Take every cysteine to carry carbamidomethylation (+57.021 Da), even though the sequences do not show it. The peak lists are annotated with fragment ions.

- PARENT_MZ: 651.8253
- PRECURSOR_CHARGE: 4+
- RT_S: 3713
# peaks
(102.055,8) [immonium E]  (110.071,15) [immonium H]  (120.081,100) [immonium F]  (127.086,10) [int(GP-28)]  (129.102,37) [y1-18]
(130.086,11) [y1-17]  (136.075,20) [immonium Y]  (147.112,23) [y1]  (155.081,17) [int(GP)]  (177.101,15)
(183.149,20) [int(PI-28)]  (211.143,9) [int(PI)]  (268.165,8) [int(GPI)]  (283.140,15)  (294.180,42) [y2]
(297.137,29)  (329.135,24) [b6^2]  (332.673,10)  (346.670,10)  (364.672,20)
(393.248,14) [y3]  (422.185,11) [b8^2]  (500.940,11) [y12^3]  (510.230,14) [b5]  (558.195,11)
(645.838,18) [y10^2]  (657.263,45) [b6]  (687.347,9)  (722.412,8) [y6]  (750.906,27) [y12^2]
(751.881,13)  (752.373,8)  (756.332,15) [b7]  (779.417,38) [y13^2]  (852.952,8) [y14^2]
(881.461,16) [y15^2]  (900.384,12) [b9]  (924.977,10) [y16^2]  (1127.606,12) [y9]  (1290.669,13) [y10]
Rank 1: VSHGEM[Oxidation]VSGFGPIYNYKDTIVFK, 99%
Modifications: oxidation on M6 | Calculated monoisotopic mass: 2603.2730 Da | Share of listed intensity explained: 81% | Cleavages seen: 13 of 22 | Protein: C4b-binding protein alpha chain (C4BPA, P04003) | Protein positions: 244-266 | Order taken from the database: V1-E5, P12-I13, N15-K17, D18-I20

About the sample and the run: Sample: Homo sapiens. Conditions of this sample: material: ejaculated spermatozoa. Fragment ions were generated by HCD.